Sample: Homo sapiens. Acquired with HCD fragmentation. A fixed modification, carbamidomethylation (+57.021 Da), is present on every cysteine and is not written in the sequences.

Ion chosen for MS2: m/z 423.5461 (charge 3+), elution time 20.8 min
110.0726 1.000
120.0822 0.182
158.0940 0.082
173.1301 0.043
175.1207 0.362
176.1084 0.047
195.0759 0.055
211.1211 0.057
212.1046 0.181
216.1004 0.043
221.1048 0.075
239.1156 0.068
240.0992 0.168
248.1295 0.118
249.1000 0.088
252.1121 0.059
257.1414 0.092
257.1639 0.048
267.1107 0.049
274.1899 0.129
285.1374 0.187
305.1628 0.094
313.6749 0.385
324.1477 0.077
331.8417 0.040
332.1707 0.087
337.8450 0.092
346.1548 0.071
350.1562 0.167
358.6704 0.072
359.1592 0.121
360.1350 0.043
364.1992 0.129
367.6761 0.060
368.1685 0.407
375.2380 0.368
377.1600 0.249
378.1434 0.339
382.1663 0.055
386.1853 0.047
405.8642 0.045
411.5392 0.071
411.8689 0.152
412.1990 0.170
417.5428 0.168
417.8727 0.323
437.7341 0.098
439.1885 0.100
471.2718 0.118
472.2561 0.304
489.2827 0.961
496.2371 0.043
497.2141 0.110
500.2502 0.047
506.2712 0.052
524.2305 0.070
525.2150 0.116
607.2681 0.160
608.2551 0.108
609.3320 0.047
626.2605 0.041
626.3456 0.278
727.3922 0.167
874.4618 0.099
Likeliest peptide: QEHFTHNTVR - 99%
Modifications: none | Molecular formula: C54H81N19O17 | Monoisotopic mass: 1267.6058 Da | Protein: Protein phosphatase 3 catalytic subunit alpha (PPP3CA, Q08209) | Protein positions: 245-254 | Protein's organism: Homo sapiens | Observed mass: 1267.616 Da | Residues the ladder does not order: Q1-E2
Interpreted peaks: {"H immonium": 110.0726, "F immonium": 120.0822, "y1-NH3": 158.0940, "y1": 175.1207, "int TH-CO": 211.1211, "int NT": 216.1004, "int TH-H2O": 221.1048, "int TH": 239.1156, "b2-H2O": 240.0992, "int EH-H2O": 249.1000, "int HN": 252.1121, "int HF-CO": 257.1414, "y2-NH3": 257.1639, "int EH": 267.1107, "y2": 274.1899, "int HF": 285.1374, "y5-NH3^2": 305.1628, "y5^2": 313.6749, "y8^3": 337.8450, "y6^2": 364.1992, "y3": 375.2380, "b3-H2O": 377.1600, "b3-NH3": 378.1434, "b6-NH3^2": 382.1663, "int HFT": 386.1853, "precursor-H2O^3": 417.5428, "precursor-NH3^3": 417.8727, "y7^2": 437.7341, "b7-NH3^2": 439.1885, "y4-H2O": 471.2718, "y4-NH3": 472.2561, "y4": 489.2827, "b4-H2O": 524.2305, "b4-NH3": 525.2150, "b5-NH3": 626.2605, "y5": 626.3456, "y6": 727.3922, "y7": 874.4618}